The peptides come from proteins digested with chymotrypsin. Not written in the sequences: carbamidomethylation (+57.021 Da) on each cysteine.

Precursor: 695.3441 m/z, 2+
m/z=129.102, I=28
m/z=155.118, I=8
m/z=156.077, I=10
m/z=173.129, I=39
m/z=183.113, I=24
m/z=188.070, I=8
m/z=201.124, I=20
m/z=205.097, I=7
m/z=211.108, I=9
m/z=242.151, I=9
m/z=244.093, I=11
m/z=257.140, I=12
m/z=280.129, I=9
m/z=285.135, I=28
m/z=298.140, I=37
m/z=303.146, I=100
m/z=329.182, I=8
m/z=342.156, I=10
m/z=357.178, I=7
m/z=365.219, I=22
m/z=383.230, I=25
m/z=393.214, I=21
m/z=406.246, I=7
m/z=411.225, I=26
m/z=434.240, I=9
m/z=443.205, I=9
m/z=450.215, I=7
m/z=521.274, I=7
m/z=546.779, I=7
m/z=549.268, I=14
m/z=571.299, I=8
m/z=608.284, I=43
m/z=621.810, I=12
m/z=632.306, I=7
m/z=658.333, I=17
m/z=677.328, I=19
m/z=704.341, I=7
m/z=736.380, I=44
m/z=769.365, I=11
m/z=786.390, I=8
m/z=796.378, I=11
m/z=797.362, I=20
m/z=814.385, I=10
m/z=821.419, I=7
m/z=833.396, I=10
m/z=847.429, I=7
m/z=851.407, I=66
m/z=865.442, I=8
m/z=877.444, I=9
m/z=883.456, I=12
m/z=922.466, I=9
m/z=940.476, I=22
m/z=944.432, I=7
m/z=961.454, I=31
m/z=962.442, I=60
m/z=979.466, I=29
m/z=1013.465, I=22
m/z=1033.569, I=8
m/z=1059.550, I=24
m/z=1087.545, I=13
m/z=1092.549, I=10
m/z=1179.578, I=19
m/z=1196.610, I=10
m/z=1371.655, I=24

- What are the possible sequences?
  (-17.03)-QVSLQDKTGFHF, probability 99%

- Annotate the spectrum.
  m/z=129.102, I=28 unknown
m/z=155.118, I=8 unknown
m/z=156.077, I=10 unknown
m/z=173.129, I=39 internal SL-CO
m/z=183.113, I=24 a(2)
m/z=188.070, I=8 unknown
m/z=201.124, I=20 internal SL
m/z=205.097, I=7 internal GF
m/z=211.108, I=9 b(2)
m/z=242.151, I=9 internal LQ
m/z=244.093, I=11 internal QD
m/z=257.140, I=12 unknown
m/z=280.129, I=9 b(3)-H2O
m/z=285.135, I=28 y(2)-H2O
m/z=298.140, I=37 b(3)
m/z=303.146, I=100 y(2)
m/z=329.182, I=8 internal SLQ
m/z=342.156, I=10 internal GFH
m/z=357.178, I=7 internal LQD
m/z=365.219, I=22 unknown
m/z=383.230, I=25 a(4)
m/z=393.214, I=21 b(4)-H2O
m/z=406.246, I=7 unknown
m/z=411.225, I=26 b(4)
m/z=434.240, I=9 internal KTGF
m/z=443.205, I=9 internal TGFH
m/z=450.215, I=7 y(3)
m/z=521.274, I=7 b(5)-H2O
m/z=546.779, I=7 y(9)^2
m/z=549.268, I=14 unknown
m/z=571.299, I=8 unknown
m/z=608.284, I=43 y(5)
m/z=621.810, I=12 unknown
m/z=632.306, I=7 unknown
m/z=658.333, I=17 unknown
m/z=677.328, I=19 unknown
m/z=704.341, I=7 unknown
m/z=736.380, I=44 y(6)
m/z=769.365, I=11 unknown
m/z=786.390, I=8 unknown
m/z=796.378, I=11 unknown
m/z=797.362, I=20 unknown
m/z=814.385, I=10 unknown
m/z=821.419, I=7 unknown
m/z=833.396, I=10 y(7)-H2O
m/z=847.429, I=7 unknown
m/z=851.407, I=66 y(7)
m/z=865.442, I=8 b(8)-H2O
m/z=877.444, I=9 unknown
m/z=883.456, I=12 b(8)
m/z=922.466, I=9 b(9)-H2O
m/z=940.476, I=22 b(9)
m/z=944.432, I=7 unknown
m/z=961.454, I=31 y(8)-H2O
m/z=962.442, I=60 y(8)-NH3
m/z=979.466, I=29 y(8)
m/z=1013.465, I=22 unknown
m/z=1033.569, I=8 unknown
m/z=1059.550, I=24 a(10)
m/z=1087.545, I=13 b(10)
m/z=1092.549, I=10 y(9)
m/z=1179.578, I=19 y(10)
m/z=1196.610, I=10 unknown
m/z=1371.655, I=24 unknown

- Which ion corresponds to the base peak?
  m/z 303.146, ion y(2), the last 2 residues (HF), charge 1+.

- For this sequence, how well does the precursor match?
  Theoretical m/z = 695.3435, thus error = +0.9 ppm.

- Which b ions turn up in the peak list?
  b2, b3, b4, b8, b9 and b10.

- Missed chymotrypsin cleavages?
  The sequence shows 2: after L4 and F10.